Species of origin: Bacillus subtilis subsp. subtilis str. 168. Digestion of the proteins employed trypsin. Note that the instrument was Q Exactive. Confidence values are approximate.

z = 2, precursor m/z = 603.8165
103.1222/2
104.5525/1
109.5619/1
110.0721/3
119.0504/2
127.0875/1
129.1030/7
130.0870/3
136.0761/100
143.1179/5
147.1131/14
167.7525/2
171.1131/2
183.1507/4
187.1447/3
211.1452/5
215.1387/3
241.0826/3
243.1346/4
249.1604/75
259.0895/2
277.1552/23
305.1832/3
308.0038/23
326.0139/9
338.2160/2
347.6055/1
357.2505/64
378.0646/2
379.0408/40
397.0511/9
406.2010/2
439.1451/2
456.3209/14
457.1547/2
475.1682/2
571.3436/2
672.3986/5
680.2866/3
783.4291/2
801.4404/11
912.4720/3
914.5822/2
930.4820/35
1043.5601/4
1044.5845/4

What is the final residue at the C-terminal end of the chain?
Lysine, K.

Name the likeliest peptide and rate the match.
YLEETDVPLK - 99%

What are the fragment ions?
129.1030 y(1)-H2O; 130.0870 y(1)-NH3; 136.0761 imm. Y; 147.1131 y(1); 183.1507 internal-PL-CO; 211.1452 internal-PL; 215.1387 internal-LE-CO; 243.1346 internal-LE; 249.1604 a(2); 277.1552 b(2); 357.2505 y(3); 406.2010 b(3); 456.3209 y(4); 475.1682 internal-EETD; 571.3436 y(5); 672.3986 y(6); 783.4291 y(7)-H2O; 801.4404 y(7); 912.4720 y(8)-H2O; 930.4820 y(8); 1043.5601 y(9)

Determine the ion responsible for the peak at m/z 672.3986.
The signal at m/z 672.3986 corresponds to y(6), namely the last 6 residues (TDVPLK), charge 1+.

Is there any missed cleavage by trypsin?
No, none.

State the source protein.
ATP-dependent helicase/deoxyribonuclease subunit B (addB, P23477), residues 508 to 517.

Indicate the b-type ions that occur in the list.
b2 and b3.